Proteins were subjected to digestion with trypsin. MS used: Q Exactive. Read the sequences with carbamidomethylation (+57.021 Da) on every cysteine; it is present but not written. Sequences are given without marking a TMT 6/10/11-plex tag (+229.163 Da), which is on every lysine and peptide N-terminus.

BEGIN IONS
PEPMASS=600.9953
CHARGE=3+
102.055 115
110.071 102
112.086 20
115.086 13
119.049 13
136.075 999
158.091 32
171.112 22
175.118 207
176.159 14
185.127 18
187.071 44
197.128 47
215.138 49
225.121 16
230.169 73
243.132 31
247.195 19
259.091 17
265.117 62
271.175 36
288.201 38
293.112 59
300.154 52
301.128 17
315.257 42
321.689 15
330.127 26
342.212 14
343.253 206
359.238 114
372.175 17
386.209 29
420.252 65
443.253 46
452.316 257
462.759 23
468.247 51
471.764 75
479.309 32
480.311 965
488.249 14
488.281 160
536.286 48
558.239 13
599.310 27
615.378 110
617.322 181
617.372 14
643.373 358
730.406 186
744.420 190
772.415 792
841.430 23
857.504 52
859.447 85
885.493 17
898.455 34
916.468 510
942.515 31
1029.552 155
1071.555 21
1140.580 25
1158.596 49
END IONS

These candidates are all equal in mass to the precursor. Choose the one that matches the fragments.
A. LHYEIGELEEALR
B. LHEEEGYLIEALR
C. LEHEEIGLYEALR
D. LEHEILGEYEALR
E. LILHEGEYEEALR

A fits best. How many b and y ions match? 20 for A, 6 for B, 5 for C, 5 for D and 6 for E.

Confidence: 0.99
Peak identities:
  102.055 imm E
  110.071 imm H
  112.086 imm R-NH3
  136.075 imm Y
  158.091 y1-NH3
  171.112 int. IG
  175.118 y1
  185.127 int. AL
  187.071 int. GE
  215.138 int. EI-CO
  225.121 int. EI-H2O
  230.169 cleaved tag
  243.132 int. EI
  259.091 int. EE
  265.117 int. YE-CO
  271.175 y2-NH3
  288.201 y2
  293.112 int. YE
  300.154 int. EIG
  301.128 int. HY
  315.257 a1
  330.127 int. EEA
  342.212 y3-NH3
  343.253 b1
  359.238 y3
  372.175 int. ELE
  443.253 b5²⁺
  452.316 a2
  462.759 b6-H2O²⁺
  471.764 b6²⁺
  480.311 b2
  488.281 y4
  536.286 b7²⁺
  599.310 y5-H2O
  615.378 a3
  617.322 y5
  643.373 b3
  730.406 y6
  744.420 a4
  772.415 b4
  841.430 y7-H2O
  857.504 a5
  859.447 y7
  885.493 b5
  898.455 y8-H2O
  916.468 y8
  942.515 b6
  1029.552 y9
  1071.555 b7
  1140.580 y10-H2O
  1158.596 y10